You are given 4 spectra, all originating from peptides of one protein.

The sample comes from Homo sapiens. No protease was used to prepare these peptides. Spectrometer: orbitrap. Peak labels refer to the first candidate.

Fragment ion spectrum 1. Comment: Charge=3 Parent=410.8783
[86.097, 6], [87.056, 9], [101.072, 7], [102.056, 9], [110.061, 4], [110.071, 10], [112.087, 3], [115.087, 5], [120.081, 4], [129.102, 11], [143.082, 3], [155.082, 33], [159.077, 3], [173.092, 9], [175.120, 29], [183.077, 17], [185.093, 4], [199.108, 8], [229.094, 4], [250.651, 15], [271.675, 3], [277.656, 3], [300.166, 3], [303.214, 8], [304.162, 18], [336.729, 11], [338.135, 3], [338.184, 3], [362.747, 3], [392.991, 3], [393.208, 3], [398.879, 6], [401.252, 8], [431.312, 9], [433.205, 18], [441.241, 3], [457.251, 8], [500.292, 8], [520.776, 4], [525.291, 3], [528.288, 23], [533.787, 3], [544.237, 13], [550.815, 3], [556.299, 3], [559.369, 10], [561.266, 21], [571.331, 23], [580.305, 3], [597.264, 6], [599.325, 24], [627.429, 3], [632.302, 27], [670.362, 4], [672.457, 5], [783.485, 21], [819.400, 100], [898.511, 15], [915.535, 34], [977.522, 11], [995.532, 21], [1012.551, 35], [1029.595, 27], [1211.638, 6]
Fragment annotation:
mz,ion
175.120,y1 +R
304.162,y2 +E
433.205,y3 +E
561.266,y4 +Q
632.302,y5 +A
580.305,y10²⁺
173.092,b2 +AT
457.251,b4 +RQ
528.288,b5 +A
599.325,b6 +A
300.166,b6²⁺
670.362,b7 +A
544.237,y4-NH3
155.082,b2-H2O
500.292,a5
571.331,a6
101.072,imm Q
102.056,imm E
112.087,imm R-NH3
Rank 1: ATRQAAAQEER
Probability correct: 0.99
Not ruled out: none
Likely co-fragmented peptide: EANNELQKKR, charge 3, m/z 410.56; its peaks: y2 303.214, y3 431.312, y4 559.369, y5 672.457, y7 915.535

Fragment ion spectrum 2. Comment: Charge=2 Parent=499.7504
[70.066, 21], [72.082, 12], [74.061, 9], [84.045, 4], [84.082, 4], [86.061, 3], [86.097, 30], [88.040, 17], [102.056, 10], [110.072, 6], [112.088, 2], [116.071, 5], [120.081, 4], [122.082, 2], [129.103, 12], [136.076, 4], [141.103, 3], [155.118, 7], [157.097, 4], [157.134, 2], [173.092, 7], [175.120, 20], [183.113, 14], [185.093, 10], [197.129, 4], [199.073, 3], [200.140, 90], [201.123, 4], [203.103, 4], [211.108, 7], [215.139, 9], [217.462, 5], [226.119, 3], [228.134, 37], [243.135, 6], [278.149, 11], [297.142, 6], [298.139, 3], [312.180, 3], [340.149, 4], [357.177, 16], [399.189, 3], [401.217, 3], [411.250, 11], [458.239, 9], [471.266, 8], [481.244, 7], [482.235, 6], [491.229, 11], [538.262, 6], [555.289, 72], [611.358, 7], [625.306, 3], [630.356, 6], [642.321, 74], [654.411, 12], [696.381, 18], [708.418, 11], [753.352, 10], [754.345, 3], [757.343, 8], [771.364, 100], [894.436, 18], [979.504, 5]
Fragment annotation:
mz,ion
175.120,y1 +R
401.217,y3 +PE
458.239,y4 +G
555.289,y5 +P
278.149,y5²⁺
642.321,y6 +S
771.364,y7 +E
228.134,b2 +NL
357.177,b3 +E
538.262,y5-NH3
753.352,y7-H2O
754.345,y7-NH3
211.108,b2-NH3
340.149,b3-NH3
200.140,a2
157.097,internal SP-CO
185.093,internal SP
215.139,internal LE-CO
243.135,internal LE
70.066,imm P
84.045,imm E-H2O
86.097,imm L/I
102.056,imm E
112.088,imm R-NH3
Rank 1: NLESPGPER
Probability correct: 0.99
Not ruled out: none

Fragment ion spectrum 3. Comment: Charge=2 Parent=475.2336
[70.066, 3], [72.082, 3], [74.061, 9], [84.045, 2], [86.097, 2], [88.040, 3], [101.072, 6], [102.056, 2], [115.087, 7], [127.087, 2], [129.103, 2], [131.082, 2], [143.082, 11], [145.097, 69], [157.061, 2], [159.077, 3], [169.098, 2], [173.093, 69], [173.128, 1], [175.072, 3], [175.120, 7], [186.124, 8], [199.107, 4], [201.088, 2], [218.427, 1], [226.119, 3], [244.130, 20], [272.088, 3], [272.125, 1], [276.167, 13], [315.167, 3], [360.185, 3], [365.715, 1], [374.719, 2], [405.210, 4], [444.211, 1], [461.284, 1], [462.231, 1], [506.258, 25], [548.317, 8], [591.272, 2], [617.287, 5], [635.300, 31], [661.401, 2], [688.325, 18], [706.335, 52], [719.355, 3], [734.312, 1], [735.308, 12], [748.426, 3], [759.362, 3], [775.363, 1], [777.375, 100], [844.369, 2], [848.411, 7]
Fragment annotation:
mz,ion
175.120,y1 +R
276.167,y2 +T
405.210,y3 +E
506.258,y4 +T
635.300,y5 +E
706.335,y6 +A
777.375,y7 +A
848.411,y8 +A
173.093,b2 +TA
244.130,b3 +A
315.167,b4 +A
444.211,b5 +E
617.287,y5-H2O
688.325,y6-H2O
759.362,y7-H2O
226.119,b3-H2O
74.061,a1
145.097,a2
115.087,internal AA-CO
143.082,internal AA
201.088,internal AE
272.125,internal AAE
84.045,imm E-H2O
102.056,imm E
Rank 1: TAAAETETR
Probability correct: 0.99
Not ruled out: none

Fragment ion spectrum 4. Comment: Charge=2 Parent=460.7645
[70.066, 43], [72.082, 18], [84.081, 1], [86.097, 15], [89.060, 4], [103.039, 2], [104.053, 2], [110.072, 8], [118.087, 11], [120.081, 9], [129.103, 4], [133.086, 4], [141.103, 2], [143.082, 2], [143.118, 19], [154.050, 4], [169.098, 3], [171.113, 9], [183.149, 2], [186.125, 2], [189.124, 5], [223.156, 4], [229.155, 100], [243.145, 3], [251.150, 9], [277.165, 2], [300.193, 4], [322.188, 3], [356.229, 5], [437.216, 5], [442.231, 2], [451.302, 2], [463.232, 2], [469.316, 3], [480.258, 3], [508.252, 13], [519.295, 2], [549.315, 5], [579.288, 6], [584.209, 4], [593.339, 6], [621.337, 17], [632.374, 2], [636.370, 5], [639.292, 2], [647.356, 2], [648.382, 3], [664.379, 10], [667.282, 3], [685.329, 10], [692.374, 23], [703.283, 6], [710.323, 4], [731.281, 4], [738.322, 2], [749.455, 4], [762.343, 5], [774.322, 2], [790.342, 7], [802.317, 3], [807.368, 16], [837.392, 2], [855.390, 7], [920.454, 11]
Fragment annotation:
mz,ion
229.155,y2 +PL
300.193,y3 +A
251.150,b2 +HL
437.216,b4 +GE
508.252,b5 +A
621.337,b6 +L
692.374,b7 +A
223.156,a2
480.258,a5
593.339,a6
664.379,a7
141.103,internal AP-CO
143.118,internal LG-CO
169.098,internal AP
171.113,internal LG
70.066,imm P
86.097,imm L/I
110.072,imm H
Rank 1: HLGEALAPL
Probability correct: 0.95
Not ruled out: none

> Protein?
Neurosecretory protein VGF (VGF, O15240).

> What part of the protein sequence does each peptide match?
TAAAETETR (180-188), NLESPGPER (196-204), HLGEALAPL (257-265), ATRQAAAQEER (313-323).

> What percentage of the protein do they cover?
They cover 38 of 615 residues (6%).